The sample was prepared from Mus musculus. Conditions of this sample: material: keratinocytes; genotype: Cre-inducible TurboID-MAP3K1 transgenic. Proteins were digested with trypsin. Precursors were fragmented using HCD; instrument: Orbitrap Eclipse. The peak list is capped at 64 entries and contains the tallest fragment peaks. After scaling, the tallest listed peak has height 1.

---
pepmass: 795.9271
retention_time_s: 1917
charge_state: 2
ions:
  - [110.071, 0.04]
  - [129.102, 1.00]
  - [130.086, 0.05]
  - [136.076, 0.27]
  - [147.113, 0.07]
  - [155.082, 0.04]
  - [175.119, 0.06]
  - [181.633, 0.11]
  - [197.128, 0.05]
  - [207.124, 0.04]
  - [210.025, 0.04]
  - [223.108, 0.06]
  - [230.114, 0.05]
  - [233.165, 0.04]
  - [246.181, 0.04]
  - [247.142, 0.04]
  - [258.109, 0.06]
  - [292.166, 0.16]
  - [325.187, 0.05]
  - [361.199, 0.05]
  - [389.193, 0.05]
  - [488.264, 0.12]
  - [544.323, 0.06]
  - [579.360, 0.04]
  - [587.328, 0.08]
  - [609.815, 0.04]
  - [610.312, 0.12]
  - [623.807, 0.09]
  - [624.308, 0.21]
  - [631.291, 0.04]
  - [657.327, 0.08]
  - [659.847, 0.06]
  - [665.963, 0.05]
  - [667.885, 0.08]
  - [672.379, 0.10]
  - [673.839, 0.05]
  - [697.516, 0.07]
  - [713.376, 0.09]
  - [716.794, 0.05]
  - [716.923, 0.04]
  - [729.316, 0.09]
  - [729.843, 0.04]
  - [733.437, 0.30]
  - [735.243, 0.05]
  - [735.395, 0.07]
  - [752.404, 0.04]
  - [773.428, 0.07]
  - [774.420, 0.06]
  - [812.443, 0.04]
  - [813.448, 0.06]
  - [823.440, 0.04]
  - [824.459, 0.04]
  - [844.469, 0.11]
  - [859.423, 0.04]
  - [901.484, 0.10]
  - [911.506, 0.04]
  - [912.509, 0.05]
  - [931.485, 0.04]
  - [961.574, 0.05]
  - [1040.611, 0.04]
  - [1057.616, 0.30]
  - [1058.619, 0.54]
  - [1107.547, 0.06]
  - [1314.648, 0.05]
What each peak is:
m/z 110.071: imm. H
m/z 129.102: y1-18
m/z 130.086: y1-17
m/z 136.076: imm. Y
m/z 147.113: y1
m/z 246.181: y2
m/z 325.187: int PVQ
m/z 389.193: int PGPH
m/z 488.264: int PGPHV
m/z 579.360: y5
m/z 587.328: int PGPHVV
m/z 623.807: b11(2+)
m/z 631.291: b5
m/z 733.437: y7
m/z 844.469: y8-17
m/z 1057.616: y10
First choice: C(+39.99)VYKPVQPGPHVVK (70%)
Precursor neutral mass: 1589.840 Da